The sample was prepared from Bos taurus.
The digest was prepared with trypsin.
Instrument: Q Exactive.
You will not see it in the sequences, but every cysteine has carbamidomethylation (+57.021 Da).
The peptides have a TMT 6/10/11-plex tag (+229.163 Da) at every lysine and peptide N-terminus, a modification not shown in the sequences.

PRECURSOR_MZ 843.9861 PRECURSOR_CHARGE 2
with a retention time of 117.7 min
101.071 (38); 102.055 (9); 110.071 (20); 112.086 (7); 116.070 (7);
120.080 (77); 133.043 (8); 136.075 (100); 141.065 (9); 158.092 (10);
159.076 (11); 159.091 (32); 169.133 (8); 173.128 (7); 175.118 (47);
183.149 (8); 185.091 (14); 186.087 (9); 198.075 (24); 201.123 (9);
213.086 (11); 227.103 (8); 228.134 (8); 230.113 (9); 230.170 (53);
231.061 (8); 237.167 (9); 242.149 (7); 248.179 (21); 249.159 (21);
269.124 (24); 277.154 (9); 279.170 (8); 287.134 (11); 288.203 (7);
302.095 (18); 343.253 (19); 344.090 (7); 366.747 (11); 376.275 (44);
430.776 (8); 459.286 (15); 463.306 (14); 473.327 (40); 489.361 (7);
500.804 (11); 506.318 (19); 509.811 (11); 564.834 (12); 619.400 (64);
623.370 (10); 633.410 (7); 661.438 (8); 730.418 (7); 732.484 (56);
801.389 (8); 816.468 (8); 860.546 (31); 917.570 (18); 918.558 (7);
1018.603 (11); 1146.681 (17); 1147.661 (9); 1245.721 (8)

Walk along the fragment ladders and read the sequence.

The precursor ion (m/z 843.9861, charge 2+) has a neutral mass of 1685.958 Da.

b-ion ladder, read starting at the N-terminus, from a single proton (1.007):
b1 343.253: +342.246 = L/I with the terminal +229.16
b2 506.318: +163.065 = Y
b3 619.400: +113.082 = L/I
b4 732.484: +113.084 = L/I
b5 860.546: +128.062 = Q
b6 917.570: +57.024 = G
b7 1018.603: +101.033 = T
b8 1146.681: +128.078 = Q
Remainder from the last b ion to MH+ minus water: 522.27 = a gap (residues unknown)

These singly charged ions give only part of the sequence: LYLLQGTQ[gap 522.27]. L = Leu or Ile.

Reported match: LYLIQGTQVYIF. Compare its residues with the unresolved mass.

The gap of 522.27 is VYIF, calculated 522.284.
The whole peptide comes to 1685.960 Da, against 1685.958 measured.

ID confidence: very strong, 99%
Labelled peaks: 279.170 [y2], 343.253 [b1], 506.318 [b2], 619.400 [b3], 732.484 [b4], 860.546 [b5], 917.570 [b6], 1018.603 [b7], 1146.681 [b8], 1245.721 [b9], 269.124 [internal QGT-H2O], 287.134 [internal QGT], 101.071 [immonium Q], 120.080 [immonium F], 136.075 [immonium Y], 230.170 [cleaved tag]